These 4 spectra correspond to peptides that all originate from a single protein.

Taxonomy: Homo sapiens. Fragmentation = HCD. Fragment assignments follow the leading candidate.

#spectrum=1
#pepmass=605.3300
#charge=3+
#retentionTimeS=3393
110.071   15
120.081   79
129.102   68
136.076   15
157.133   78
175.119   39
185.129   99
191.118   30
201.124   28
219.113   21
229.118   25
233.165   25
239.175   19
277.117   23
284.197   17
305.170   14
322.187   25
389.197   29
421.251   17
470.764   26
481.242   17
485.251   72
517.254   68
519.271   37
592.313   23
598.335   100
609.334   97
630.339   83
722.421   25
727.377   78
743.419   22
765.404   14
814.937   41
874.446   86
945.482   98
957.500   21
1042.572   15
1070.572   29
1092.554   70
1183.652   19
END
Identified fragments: 175.119 is y1 +R, 322.187 is y2 +F, 485.251 is y3 +Y, 598.335 is y4 +I, 727.377 is y5 +E, 874.446 is y6 +F, 945.482 is y7 +A, 1092.554 is y8 +F, 609.334 is b5, 305.170 is b5^2, 722.421 is b6 +L, 470.764 is b8^2 +FA, 592.313 is b5-NH3, 1070.572 is b9-NH3, 191.118 is FA-CO internal, 219.113 is FA internal, 277.117 is FE internal, 481.242 is IETH internal, 110.071 is imm H, 120.081 is imm F, 136.076 is imm Y
Leading candidate: KIETHLFAFEIYFR
Certainty: very likely

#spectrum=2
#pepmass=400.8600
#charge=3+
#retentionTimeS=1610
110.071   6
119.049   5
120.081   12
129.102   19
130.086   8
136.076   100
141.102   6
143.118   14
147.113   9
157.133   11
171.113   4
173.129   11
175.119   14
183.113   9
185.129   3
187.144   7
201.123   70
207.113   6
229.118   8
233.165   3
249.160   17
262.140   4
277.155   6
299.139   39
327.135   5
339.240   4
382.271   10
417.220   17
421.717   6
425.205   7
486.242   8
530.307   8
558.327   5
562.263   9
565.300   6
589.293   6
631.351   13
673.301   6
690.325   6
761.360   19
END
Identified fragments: 147.113 is y1 +K, 262.140 is y2 +D, 425.205 is y3 +Y, 562.263 is y4 +H, 690.325 is y5 +Q, 761.360 is y6 +A, 327.135 is b2 +YY, 129.102 is y1-H2O, 130.086 is y1-NH3, 673.301 is y5-NH3, 299.139 is a2, 157.133 is LA-CO internal, 185.129 is LA internal, 249.160 is YL-CO internal, 277.155 is YL internal, 110.071 is imm H, 136.076 is imm Y
Leading candidate: YYLAQHYDK
Certainty: near certain

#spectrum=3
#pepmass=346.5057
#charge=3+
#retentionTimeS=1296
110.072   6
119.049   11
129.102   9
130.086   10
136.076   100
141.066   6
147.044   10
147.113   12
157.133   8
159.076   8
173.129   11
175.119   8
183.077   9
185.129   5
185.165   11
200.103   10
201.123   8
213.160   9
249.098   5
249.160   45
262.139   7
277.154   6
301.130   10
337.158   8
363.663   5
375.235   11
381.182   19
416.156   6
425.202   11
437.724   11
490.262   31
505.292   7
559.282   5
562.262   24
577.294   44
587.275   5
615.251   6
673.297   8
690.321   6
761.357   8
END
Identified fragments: 147.113 is y1 +K, 262.139 is y2 +D, 425.202 is y3 +Y, 562.262 is y4 +H, 690.321 is y5 +Q, 761.357 is y6 +A, 381.182 is y6^2, 437.724 is y7^2 +L, 277.154 is b2 +YL, 129.102 is y1-H2O, 130.086 is y1-NH3, 673.297 is y5-NH3, 249.160 is a2, 157.133 is LA-CO internal, 185.129 is LA internal, 200.103 is AQ internal, 301.130 is HY internal, 416.156 is HYD internal, 110.072 is imm H, 136.076 is imm Y
Leading candidate: YLAQHYDK
Certainty: near certain

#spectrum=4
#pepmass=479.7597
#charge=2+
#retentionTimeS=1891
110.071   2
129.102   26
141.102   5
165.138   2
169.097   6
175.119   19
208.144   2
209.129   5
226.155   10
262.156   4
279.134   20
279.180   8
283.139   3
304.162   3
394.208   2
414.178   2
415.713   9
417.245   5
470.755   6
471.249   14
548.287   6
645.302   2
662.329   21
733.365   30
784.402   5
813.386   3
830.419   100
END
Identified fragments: 175.119 is y1 +R, 304.162 is y2 +E, 417.245 is y3 +L, 548.287 is y4 +M, 662.329 is y5 +N, 733.365 is y6 +A, 830.419 is y7 +P, 415.713 is y7^2, 226.155 is b2 +KP, 784.402 is b7, 645.302 is y5-NH3, 813.386 is y7-NH3, 208.144 is b2-H2O, 209.129 is b2-NH3, 279.180 is b3-H2O, 394.208 is b4-NH3, 470.755 is precursor-H2O^2, 471.249 is precursor-NH3^2, 141.102 is PA-CO internal, 169.097 is PA internal, 283.139 is PAN internal, 414.178 is PANM internal
Leading candidate: KPANMLER
Certainty: near certain

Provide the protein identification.
N-alpha-acetyltransferase 15, NatA auxiliary subunit (NAA15, Q9BXJ9).

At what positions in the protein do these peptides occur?
KPANMLER (269-276), YYLAQHYDK (378-386), YLAQHYDK (379-386), KIETHLFAFEIYFR (671-684).

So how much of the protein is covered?
covered=31; length=866 residues; coverage=4%